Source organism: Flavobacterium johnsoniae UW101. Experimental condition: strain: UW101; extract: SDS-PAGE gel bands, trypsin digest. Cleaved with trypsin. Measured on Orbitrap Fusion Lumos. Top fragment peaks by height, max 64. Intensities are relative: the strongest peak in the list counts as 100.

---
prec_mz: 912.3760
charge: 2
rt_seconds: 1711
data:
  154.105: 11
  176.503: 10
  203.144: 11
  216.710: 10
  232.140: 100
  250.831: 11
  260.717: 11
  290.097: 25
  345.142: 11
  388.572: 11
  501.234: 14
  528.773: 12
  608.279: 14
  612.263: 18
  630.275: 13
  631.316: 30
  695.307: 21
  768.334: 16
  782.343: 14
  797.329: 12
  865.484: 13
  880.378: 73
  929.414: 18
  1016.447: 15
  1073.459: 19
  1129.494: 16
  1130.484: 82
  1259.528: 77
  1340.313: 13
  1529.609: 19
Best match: SSDM[+15.9949]KEGGSFSSGFGN[+0.9840]GR, firm
Error: -2.9 ppm
Share of listed intensity explained: 66%
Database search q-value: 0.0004
Taxon: Flavobacterium johnsoniae
Precursor neutral mass: 1822.737 Da
Order taken from the database: S1-D3, M4-K5, G13-N16, G17-R18
Marked peaks: 232.14: y2; 290.10: b3; 608.28: y6; 630.28: y13^2; 695.31: y7; 782.34: y8; 880.38: precursor-64^2; 929.41: y9; 1016.45: y10; 1073.46: y11; 1130.48: y12; 1259.53: y13